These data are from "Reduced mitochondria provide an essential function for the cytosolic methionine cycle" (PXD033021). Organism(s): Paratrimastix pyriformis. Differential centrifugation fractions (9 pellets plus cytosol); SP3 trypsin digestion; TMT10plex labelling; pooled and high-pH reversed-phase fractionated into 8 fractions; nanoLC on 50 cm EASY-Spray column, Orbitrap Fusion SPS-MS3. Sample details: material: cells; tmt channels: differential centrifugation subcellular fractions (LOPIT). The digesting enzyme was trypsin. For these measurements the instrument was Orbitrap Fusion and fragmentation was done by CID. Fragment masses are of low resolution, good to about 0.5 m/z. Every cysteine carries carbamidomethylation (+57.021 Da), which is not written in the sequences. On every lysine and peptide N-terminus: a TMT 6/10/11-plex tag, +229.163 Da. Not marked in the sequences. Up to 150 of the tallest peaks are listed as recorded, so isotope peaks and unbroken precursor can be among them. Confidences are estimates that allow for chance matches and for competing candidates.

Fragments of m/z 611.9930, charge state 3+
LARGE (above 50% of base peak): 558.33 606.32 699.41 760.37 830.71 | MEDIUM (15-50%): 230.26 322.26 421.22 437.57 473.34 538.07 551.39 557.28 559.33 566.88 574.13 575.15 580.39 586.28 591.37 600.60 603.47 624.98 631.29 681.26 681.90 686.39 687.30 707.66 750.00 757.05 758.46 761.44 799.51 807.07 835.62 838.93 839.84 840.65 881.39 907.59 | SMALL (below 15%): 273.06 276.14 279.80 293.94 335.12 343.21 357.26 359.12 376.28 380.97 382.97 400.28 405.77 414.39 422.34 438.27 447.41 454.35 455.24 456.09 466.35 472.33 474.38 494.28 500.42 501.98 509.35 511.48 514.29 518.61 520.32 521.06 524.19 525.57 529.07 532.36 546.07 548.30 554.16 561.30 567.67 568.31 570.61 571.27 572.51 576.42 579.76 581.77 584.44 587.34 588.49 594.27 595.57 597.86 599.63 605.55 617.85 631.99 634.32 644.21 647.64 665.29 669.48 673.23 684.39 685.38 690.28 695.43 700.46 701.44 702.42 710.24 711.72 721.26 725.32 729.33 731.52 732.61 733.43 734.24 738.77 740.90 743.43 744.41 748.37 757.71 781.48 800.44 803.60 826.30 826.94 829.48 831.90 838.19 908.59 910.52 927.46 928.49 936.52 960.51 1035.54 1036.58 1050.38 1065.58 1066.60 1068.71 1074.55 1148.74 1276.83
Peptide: ALCGEFQLQHVFR
Estimated probability: 0.99
Competing matches: none found
Mass error: +0.7 ppm
Share of listed intensity explained: 35%
Bond coverage: 9 of 12
Protein: Uncharacterized protein (PAPYR_341, A0ABQ8UZ97)
Organism: Paratrimastix pyriformis
Precursor neutral mass: 1832.957 Da
Stretches of unproven order: A1-L2, C3-E5
Explained peaks: 279.80 y4^2, 322.26 y2, 400.28 y6^2, 414.39 b2, 421.22 y3, 422.34 y3 M+1, 454.35 b6^2, 538.07 y8^2, 558.33 y4, 559.33 y4 M+1, 575.15 b8^2, 606.32 precursor-H2O^3, 631.29 b4 or y10^2, 686.39 y5, 687.30 y5 M+1, 707.66 b10^2, 757.05 b11^2, 760.37 b5, 761.44 b5 M+1, 799.51 y6, 800.44 y6 M+1, 830.71 b12^2, 927.46 y7, 928.49 y7 M+1, 1035.54 b7, 1036.58 b7 M+1, 1074.55 y8